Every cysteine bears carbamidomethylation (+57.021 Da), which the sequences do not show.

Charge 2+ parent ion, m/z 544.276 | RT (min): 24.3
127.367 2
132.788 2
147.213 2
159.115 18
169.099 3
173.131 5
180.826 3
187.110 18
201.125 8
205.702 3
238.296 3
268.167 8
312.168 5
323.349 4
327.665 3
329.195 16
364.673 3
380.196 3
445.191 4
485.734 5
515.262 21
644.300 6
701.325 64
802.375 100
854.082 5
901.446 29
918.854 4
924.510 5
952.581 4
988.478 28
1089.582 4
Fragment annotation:
329.195 y3
515.262 y5
644.300 y6
701.325 y7
802.375 y8
901.446 y9
988.478 y10
187.110 b2
312.168 y3-NH3
485.734 y10-H2O++
169.099 b2-H2O
268.167 b3-H2O
159.115 a2
173.131 internal VT-CO
201.125 internal VT
Possible identities:
  VSVTGEGQ[Deamidated]GPR - 99%
Formula: C44H74N14O18; Monoisotopic mass: 1086.5306 Da; Share of listed intensity explained: 86%; Bonds covered: 7 of 10; Taxon: Homo sapiens; Order taken from the database: G7-Q8, G9-R11

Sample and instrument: Species of origin: Homo sapiens. Fragmentation was carried out by HCD.